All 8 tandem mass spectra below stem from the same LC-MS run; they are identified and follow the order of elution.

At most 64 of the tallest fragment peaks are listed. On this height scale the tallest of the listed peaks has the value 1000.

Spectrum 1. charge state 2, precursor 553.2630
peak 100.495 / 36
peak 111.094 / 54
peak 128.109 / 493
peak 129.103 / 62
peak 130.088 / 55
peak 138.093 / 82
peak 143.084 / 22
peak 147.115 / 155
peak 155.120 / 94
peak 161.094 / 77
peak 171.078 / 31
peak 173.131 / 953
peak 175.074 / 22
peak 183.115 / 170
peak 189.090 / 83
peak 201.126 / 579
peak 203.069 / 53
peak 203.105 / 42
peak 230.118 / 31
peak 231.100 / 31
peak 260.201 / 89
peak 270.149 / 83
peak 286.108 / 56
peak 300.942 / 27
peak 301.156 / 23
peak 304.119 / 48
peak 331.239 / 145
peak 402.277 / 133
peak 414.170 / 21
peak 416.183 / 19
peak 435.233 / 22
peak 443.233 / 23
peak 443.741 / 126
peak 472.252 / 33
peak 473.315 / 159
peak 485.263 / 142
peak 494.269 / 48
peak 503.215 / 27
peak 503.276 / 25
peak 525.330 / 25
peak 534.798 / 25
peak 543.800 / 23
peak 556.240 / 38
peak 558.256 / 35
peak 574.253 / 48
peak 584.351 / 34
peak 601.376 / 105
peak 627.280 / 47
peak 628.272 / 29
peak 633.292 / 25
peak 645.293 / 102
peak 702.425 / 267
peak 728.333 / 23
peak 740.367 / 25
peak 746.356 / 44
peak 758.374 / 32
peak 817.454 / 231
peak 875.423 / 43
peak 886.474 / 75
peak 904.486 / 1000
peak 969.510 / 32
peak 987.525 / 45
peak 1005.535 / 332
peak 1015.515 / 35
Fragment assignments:
- 633.292: y5
- 746.356: y6 +I
- 875.423: y7 +E
- 231.100: b2 +TE
- 203.105: a2
ID: TEEIEEEAR [good, 90%]
Modified residues: none | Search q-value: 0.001 | Residues the ladder does not order: T1-E2, E5-R9

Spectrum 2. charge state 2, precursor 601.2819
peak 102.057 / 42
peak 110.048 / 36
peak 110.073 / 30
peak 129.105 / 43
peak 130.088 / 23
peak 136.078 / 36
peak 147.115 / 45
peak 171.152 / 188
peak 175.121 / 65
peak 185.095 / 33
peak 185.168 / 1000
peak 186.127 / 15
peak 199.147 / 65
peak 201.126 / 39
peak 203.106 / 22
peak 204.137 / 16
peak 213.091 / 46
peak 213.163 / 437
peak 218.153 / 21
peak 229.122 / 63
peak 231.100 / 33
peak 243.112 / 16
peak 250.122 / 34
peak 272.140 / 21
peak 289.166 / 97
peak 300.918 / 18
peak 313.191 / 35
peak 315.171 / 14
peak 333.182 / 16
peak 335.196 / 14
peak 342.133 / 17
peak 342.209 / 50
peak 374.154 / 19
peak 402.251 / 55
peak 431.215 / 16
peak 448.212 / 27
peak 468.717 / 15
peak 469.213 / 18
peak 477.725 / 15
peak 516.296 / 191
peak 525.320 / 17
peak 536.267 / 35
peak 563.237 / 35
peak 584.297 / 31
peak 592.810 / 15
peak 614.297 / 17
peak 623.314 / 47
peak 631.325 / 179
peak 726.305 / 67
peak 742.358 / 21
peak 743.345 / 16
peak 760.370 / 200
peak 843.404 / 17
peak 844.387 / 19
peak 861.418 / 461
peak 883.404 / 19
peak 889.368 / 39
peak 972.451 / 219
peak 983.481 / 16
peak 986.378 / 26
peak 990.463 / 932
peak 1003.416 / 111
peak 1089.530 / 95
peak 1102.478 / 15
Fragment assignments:
- 147.115: y1 +K
- 204.137: y2 +G
- 333.182: y3 +E
- 448.212: y4 +D
- 563.237: y5 +D
- 726.305: y6 +Y
- 889.368: y7 +Y
- 1003.416: y8 +N
- 1102.478: y9 +V
- 199.147: b2 +VV
- 313.191: b3 +N
- 129.105: y1-H2O
- 130.088: y1-NH3
- 186.127: y2-H2O
- 315.171: y3-H2O
- 171.152: a2
- 102.057: Imm-E
- 136.078: Imm-Y
ID: VVNYYDDEGK [good, 90%]
Modified residues: none | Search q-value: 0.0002 | Residues the ladder does not order: none

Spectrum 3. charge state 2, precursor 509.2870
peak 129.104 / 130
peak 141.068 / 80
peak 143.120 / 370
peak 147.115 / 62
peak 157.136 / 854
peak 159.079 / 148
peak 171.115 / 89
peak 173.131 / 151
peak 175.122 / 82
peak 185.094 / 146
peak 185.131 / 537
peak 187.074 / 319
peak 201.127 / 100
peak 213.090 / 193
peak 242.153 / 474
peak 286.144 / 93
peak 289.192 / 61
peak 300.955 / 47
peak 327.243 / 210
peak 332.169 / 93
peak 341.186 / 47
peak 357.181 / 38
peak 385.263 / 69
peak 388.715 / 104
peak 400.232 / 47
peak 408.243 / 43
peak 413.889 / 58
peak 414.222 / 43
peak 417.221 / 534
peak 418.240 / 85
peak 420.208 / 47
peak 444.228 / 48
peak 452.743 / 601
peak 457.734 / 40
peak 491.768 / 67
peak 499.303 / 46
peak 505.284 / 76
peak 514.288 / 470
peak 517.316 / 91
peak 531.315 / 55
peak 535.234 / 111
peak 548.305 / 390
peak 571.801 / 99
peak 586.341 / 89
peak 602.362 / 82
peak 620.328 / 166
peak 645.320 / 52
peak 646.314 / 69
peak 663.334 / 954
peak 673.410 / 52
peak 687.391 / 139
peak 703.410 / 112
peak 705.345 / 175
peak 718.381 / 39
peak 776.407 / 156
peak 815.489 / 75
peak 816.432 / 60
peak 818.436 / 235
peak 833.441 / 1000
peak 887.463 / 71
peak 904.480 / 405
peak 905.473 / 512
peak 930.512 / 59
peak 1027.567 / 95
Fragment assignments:
- 147.115: y1 +K
- 548.305: y4 +MNR
- 663.334: y5 +D
- 332.169: y5^2
- 388.715: y6^2 +I
- 833.441: y7 +G
- 417.221: y7^2
- 904.480: y8 +A
- 452.743: y8^2
- 185.131: b2 +LA
- 242.153: b3 +G
- 129.104: y1-H2O
- 400.232: y3-NH3
- 645.320: y5-H2O
- 444.228: y8-NH3^2
- 157.136: a2
- 143.120: GI-CO internal
- 171.115: GI internal
- 357.181: AGID internal
ID: LAGIDMNRK [firm, 99%]
Modified residues: none | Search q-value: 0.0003 | Residues the ladder does not order: M6-R8
Looks chimeric with: GEVPDPDKTSNPIR (3+, m/z 508.93): y1 175.122, b2 187.074, b3 286.144, y3 385.263, y4 499.303, y5 586.341, y6 687.391, y7 815.489, y8 930.512, y9 1027.567

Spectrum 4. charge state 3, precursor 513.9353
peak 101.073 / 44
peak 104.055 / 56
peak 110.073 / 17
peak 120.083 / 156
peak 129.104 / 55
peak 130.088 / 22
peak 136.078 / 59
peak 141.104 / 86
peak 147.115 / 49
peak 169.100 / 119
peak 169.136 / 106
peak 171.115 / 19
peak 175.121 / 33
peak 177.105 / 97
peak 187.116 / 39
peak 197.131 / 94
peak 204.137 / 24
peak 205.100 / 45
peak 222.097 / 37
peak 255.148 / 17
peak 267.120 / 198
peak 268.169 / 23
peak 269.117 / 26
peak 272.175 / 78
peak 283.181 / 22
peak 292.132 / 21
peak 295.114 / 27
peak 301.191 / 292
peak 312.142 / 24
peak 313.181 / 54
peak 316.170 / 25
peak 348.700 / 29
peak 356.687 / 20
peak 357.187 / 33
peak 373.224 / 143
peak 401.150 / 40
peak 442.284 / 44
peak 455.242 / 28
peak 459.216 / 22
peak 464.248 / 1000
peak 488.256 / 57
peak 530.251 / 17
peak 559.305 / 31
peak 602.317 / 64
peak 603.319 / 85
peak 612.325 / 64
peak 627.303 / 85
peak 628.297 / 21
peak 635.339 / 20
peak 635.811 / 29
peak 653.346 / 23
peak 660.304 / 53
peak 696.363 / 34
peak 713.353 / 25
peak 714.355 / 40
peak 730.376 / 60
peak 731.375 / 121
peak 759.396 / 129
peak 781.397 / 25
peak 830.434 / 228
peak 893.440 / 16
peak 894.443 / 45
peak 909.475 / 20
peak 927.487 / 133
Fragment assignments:
- 175.121: y1 +R
- 559.305: y6
- 696.363: y7 +H
- 909.475: y9 +NV
- 455.242: y9^2
- 635.811: y12^2 +DM(+15.99)V
- 171.115: b2 +LG
- 627.303: y12-NH3^2
- 101.073: Imm-Q
- 104.055: Imm-M
- 110.073: Imm-H
ID: LGVDM(+15.99)VNVHAAGGQR [good, 90%]
Modified residues: oxidation on M5 | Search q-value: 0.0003 | Residues the ladder does not order: L1-G2, D4-V6, N7-V8, A10-Q14
Looks chimeric with: MYQC(+57.02)GLPR (2+, m/z 512.75): y2 272.175, b2 295.114, y4 442.284, y5 602.317, y6 730.376, y7 893.440

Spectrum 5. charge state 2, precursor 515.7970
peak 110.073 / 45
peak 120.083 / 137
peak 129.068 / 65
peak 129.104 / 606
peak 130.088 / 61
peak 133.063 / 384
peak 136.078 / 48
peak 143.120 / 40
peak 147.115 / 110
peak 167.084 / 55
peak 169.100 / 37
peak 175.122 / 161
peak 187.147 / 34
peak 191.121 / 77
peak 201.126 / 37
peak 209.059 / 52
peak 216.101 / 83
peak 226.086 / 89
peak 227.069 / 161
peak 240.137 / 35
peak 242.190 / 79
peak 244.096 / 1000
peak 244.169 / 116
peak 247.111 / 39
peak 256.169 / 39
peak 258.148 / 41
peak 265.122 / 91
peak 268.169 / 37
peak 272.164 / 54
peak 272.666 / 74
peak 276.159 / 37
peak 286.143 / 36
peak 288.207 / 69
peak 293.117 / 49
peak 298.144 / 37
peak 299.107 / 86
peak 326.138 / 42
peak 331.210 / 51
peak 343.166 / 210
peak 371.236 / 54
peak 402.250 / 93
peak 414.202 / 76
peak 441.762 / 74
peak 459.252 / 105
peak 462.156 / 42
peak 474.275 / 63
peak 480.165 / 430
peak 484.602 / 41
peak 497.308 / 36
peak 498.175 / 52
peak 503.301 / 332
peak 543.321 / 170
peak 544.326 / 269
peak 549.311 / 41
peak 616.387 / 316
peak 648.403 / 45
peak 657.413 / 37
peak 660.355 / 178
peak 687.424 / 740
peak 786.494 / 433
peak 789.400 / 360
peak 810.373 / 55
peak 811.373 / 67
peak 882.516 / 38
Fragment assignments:
- 175.122: y1 +R
- 288.207: y2 +L
- 474.275: y4 +GE
- 660.355: y5 +W
- 789.400: y6 +E
- 459.252: y7^2 +K
- 242.190: b2 +LK
- 371.236: b3 +E
ID: LKEWGELR [good, 90%]
Modified residues: none | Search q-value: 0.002 | Residues the ladder does not order: G5-E6
Looks chimeric with: DQVAITAGVR (2+, m/z 515.29): b2 244.096, b3 343.166, y4 402.250, b4 414.202, y5 503.301, y6 616.387, y7 687.424, y8 786.494

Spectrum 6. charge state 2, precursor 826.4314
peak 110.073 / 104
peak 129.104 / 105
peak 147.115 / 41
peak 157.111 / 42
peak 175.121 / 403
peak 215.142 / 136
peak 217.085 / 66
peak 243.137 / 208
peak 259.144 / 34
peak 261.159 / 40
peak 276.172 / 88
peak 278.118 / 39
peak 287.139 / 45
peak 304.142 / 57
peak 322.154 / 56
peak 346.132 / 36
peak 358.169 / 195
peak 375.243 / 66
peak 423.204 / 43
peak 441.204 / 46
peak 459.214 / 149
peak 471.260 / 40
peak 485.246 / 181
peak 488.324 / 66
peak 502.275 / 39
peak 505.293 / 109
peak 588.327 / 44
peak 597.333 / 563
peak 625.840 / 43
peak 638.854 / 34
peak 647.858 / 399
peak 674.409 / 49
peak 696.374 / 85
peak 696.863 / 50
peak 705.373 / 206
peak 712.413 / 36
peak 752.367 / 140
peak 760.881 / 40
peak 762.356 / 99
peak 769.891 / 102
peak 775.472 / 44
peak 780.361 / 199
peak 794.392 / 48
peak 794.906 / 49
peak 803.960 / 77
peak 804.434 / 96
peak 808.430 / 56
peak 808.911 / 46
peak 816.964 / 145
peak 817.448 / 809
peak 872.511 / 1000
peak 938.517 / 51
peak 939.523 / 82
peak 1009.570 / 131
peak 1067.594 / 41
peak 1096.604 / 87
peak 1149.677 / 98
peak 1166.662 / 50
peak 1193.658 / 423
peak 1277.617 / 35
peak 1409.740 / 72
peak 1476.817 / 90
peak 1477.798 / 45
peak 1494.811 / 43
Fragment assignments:
- 175.121: y1 +R
- 276.172: y2 +T
- 375.243: y3 +V
- 488.324: y4 +L
- 674.409: y5 +W
- 872.511: y7 +PT
- 1009.570: y8 +H
- 505.293: y8^2
- 1096.604: y9 +S
- 1193.658: y10 +P
- 597.333: y10^2
- 647.858: y11^2 +T
- 1409.740: y12 +D
- 705.373: y12^2
- 769.891: y13^2 +E
- 243.137: b2 +IE
- 358.169: b3 +D
- 459.214: b4 +T
- 780.361: b7 +PSH
- 157.111: y1-H2O
- 259.144: y2-NH3
- 588.327: y10-H2O^2
- 638.854: y11-H2O^2
- 696.374: y12-H2O^2
- 696.863: y12-NH3^2
- 760.881: y13-H2O^2
- 441.204: b4-H2O
- 762.356: b7-H2O
- 215.142: a2
- 752.367: a7
- 217.085: DT internal
- 304.142: PSH-H2O internal
- 322.154: PSH internal
- 346.132: EDT internal
- 423.204: TPSH internal
- 110.073: Imm-H
ID: IEDTPSHPTWLVTR [good, 90%]
Modified residues: none | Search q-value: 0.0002 | Residues the ladder does not order: P8-T9

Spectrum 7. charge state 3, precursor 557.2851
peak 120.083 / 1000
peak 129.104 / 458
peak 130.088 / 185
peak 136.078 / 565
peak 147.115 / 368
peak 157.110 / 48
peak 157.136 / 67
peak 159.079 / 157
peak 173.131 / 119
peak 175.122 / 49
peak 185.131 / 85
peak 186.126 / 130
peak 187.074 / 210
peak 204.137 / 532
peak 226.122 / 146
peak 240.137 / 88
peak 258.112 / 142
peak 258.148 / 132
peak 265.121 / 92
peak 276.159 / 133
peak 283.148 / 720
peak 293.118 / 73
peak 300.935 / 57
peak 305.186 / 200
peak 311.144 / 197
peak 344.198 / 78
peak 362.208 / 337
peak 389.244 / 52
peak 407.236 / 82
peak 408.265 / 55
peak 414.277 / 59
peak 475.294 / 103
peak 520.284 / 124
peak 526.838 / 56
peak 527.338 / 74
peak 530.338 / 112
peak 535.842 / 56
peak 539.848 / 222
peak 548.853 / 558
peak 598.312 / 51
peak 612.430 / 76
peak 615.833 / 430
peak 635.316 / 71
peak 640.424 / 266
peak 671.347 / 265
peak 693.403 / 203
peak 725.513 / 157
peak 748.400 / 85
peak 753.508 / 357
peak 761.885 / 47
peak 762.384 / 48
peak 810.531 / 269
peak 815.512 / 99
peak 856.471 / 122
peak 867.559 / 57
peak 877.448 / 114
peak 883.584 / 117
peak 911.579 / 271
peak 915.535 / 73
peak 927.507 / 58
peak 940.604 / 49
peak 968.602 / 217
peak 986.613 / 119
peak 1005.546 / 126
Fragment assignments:
- 147.115: y1 +K
- 276.159: y2 +E
- 389.244: y3 +I
- 520.284: y4 +M
- 635.316: y5 +D
- 748.400: y6 +L
- 877.448: y7 +E
- 1005.546: y8 +K
- 615.833: y10^2 +PQ
- 761.885: y12^2 +YE
- 311.144: b2 +FY
- 129.104: y1-H2O
- 130.088: y1-NH3
- 258.148: y2-H2O
- 671.347: y11-H2O^2
- 283.148: a2
- 120.083: Imm-F
- 136.078: Imm-Y
- 762.384: y12^2 13C
ID: FYEPQKELDMIEK [firm, 99%]
Modified residues: none | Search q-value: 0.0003 | Residues the ladder does not order: P4-Q5
Looks chimeric with: RLGISLLGTGK (2+, m/z 557.86): y2 204.137, y3 305.186, y4 362.208, y5 475.294, b5 527.338, b6 640.424, b7 753.508, b8 810.531, b9 911.579, b10 968.602

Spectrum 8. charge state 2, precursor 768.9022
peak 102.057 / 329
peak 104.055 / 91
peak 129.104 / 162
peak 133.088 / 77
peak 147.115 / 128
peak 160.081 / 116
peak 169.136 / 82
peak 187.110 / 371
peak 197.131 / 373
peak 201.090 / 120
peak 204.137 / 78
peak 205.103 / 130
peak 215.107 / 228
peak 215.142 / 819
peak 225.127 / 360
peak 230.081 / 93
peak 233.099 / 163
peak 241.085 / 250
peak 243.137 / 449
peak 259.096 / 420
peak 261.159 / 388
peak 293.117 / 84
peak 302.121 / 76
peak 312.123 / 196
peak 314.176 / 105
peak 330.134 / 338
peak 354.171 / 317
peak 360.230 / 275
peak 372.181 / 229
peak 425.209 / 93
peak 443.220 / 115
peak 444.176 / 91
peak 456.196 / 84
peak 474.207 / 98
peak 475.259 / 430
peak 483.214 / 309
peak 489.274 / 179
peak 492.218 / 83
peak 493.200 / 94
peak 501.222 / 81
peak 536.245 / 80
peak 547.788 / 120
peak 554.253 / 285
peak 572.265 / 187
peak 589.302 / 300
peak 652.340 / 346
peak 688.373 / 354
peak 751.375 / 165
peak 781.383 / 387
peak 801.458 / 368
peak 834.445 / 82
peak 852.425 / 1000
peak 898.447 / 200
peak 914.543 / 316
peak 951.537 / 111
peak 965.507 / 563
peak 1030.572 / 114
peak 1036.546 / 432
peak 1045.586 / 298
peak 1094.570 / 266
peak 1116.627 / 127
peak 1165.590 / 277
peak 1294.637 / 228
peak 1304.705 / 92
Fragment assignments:
- 147.115: y1 +K
- 204.137: y2 +G
- 475.259: y5 +PSS
- 589.302: y6 +N
- 688.373: y7 +V
- 801.458: y8 +I
- 914.543: y9 +L
- 1045.586: y10 +M
- 1116.627: y11 +A
- 1304.705: y13 +ST
- 233.099: b2 +MT
- 492.218: b5 +STA
- 129.104: y1-H2O
- 187.110: y2-NH3
- 302.121: b3-H2O
- 474.207: b5-H2O
- 205.103: a2
- 104.055: Imm-M
ID: MTSTAMLIVNPSSGK [firm, 99%]
Modified residues: none | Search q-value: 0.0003 | Residues the ladder does not order: M1-T2, S3-T4, P11-S13
Looks chimeric with: ELEEALAEYEVNK (2+, m/z 768.89): b2 243.137, y2 261.159, y3 360.230, b3 372.181, y4 489.274, b4 501.222, b5 572.265, y5 652.340, y6 781.383, y7 852.425, y8 965.507, y9 1036.546, y10 1165.590, y11 1294.637

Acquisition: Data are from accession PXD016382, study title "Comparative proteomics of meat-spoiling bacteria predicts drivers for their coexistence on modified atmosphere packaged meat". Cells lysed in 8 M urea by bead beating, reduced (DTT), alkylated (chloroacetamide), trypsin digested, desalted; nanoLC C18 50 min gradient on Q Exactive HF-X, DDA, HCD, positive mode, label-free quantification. Recorded for this sample: material: bacterial cells; medium: meat simulation medium; time: exponential growth phase. Enzyme used for proteolysis: trypsin. For these measurements the instrument was Q Exactive HF-X and fragmentation was done by HCD.